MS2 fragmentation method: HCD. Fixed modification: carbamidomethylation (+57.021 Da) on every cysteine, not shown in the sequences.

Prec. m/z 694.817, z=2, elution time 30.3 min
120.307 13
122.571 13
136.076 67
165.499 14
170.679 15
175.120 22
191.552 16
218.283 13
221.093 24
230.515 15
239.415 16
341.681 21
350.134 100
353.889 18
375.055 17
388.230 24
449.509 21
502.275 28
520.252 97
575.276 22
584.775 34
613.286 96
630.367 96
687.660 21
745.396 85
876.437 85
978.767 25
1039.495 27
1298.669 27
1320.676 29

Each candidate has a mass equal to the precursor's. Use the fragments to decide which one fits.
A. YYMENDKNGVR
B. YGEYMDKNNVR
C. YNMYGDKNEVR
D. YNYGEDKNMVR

Candidate B, YGEYMDKNNVR. Number of matched b and y ions: 2 for A, 12 for B, 2 for C and 2 for D.

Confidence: secure, 99%
Peak annotations:
m/z 350.134: b3
m/z 520.252: y8++
m/z 613.286: y10++
m/z 630.367: y5
m/z 876.437: y7
m/z 745.396: y6
m/z 136.076: immonium Y
m/z 584.775: y9++
m/z 502.275: y4
m/z 1039.495: y8
m/z 388.230: y3
m/z 221.093: b2
m/z 175.120: y1